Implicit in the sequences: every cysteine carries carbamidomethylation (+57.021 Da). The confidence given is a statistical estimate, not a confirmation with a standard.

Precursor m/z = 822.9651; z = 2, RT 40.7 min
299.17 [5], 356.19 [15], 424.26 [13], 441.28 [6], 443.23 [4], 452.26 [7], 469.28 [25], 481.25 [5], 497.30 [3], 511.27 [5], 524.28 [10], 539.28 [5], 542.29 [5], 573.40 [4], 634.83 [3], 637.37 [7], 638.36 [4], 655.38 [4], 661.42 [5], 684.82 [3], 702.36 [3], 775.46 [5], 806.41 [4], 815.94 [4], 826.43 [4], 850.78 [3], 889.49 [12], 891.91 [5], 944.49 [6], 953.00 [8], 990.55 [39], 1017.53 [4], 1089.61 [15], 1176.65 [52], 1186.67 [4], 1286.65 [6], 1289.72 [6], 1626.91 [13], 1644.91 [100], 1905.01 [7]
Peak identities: 573.40 = y5; 775.46 = y7 +DS; 889.49 = y8 +N; 990.55 = y9 +T; 1089.61 = y10 +V; 1176.65 = y11 +S; 1289.72 = y12 +I; 356.19 = b4; 469.28 = b5 +I; 655.38 = b7 +SV; 1286.65 = b13; 452.26 = b5-NH3; 539.28 = b6-NH3; 637.37 = b7-H2O; 638.36 = b7-NH3; 441.28 = a5; 1644.91 = precursor; 299.17 = ANI internal
Interpretation: LGANISVTNDSLTLVK
Estimated confidence: confident
Formula: C71H125N19O25; Calculated monoisotopic mass: 1643.9094 Da; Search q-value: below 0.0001; Measured neutral mass: 1643.916 Da; Order not fixed by the main ion series: L1-N4, D10-S11, L12-T13, L14-K16

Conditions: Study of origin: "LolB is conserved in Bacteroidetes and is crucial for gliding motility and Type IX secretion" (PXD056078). The sample is from Flavobacterium johnsoniae. The digesting enzyme was trypsin. MS/MS acquired on timsTOF Pro.